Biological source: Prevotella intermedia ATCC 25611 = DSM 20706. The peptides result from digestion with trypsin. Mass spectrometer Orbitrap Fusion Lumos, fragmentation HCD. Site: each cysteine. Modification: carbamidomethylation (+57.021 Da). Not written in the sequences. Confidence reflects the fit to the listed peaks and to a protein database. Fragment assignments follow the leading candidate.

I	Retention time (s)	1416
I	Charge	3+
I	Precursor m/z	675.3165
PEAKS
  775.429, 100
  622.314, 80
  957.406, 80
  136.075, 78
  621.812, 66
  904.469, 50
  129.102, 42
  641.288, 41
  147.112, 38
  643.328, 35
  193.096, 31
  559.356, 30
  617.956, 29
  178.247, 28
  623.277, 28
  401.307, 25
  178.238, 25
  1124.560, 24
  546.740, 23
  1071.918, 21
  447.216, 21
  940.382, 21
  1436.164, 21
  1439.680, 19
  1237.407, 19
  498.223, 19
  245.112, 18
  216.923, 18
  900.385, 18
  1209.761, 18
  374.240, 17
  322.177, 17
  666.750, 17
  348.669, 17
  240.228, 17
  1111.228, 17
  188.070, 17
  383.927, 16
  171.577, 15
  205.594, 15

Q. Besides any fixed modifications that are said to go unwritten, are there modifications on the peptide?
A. Affirmative: methylation on E6.

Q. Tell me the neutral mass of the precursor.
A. 2022.928 Da. Working: subtract the proton mass 1.00728 from the m/z, then multiply by 3.

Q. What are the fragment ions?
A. 129.10 [y1-H2O]; 136.08 [imm. Y]; 147.11 [y1]; 245.11 [internal TE(me)]; 374.24 [y4]; 498.22 [b5]; 559.36 [y6]; 617.96 [y17(3+)]; 623.28 [b6-H2O]; 641.29 [b6]; 775.43 [y8]; 900.39 [b8]; 904.47 [y9]; 940.38 [b9-NH3]; 957.41 [b9]; 1124.56 [y11]

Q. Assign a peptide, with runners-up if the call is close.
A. ATSHTE(me)MQGYETDGKGGIK (prob. 85%)